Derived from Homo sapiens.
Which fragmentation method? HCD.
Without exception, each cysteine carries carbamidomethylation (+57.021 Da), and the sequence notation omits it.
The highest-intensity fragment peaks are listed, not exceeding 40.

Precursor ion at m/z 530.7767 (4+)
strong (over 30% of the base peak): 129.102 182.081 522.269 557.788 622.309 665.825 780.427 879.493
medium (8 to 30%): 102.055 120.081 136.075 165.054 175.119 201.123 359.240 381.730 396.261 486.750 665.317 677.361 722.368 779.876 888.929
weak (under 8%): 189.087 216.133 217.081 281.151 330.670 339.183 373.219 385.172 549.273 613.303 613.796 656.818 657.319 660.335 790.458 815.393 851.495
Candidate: KSKFADLSEAANRNNDALR
Conf.: 99%
Elemental formula: C88H146N30O31
Theoretical neutral mass: 2119.0770 Da
From protein: Vimentin (VIM, P08670)
Location: 292-310
Protein's organism: Homo sapiens
Precursor neutral mass: 2119.078 Da
Order not fixed by the main ion series: K1-S2, N12-D16, A17-L18
Labelled peaks: 102.055 = Imm-E; 120.081 = Imm-F; 175.119 = y1; 189.087 = internal SE-CO; 201.123 = internal LS; 216.133 = b2; 217.081 = internal SE; 330.670 = b6-NH3^2; 339.183 = b6^2; 359.240 = y3; 486.750 = y8^2; 522.269 = y9^2; 549.273 = y10-NH3^2; 557.788 = y10^2; 613.303 = y11-H2O^2; 613.796 = y11-NH3^2; 622.309 = y11^2; 656.818 = y12-H2O^2; 657.319 = y12-H2O^2 isotope; 660.335 = b6-NH3; 665.825 = y12^2; 677.361 = b6; 722.368 = y13^2; 779.876 = y14^2; 815.393 = y15^2; 888.929 = y16^2